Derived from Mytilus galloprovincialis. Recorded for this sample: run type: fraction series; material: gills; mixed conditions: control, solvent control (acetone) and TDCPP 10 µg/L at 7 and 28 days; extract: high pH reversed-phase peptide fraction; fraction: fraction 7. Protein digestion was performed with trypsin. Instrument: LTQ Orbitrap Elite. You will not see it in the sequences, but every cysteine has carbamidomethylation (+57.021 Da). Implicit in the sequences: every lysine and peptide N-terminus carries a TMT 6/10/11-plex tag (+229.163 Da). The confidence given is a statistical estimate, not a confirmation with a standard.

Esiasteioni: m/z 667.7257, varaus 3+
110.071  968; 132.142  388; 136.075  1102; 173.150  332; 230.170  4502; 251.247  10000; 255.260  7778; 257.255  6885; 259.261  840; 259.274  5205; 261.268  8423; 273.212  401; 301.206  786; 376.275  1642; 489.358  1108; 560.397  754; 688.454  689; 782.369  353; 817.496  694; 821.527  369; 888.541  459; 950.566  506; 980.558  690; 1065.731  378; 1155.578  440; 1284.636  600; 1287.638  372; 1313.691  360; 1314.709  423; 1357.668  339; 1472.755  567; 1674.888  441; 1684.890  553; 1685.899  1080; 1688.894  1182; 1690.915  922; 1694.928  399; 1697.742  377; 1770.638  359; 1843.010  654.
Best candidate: AYKEAYEQALK
Confidence: probable
Mods: only the fixed ones
Elemental formula: C84[13C]12H152N17[15N]3O25
Calculated mass: 2000.1551 Da
Explained intensity: 21%
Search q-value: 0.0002
Observed mass: 2000.155 Da
Residues the ladder does not order: Y2-K3
Peak identities: 136.075 imm Y; 230.170 cleaved tag; 273.212 a(1); 301.206 b(1); 376.275 y(1); 489.358 y(2); 560.397 y(3); 688.454 y(4); 817.496 y(5); 821.527 b(3); 950.566 b(4); 980.558 y(6)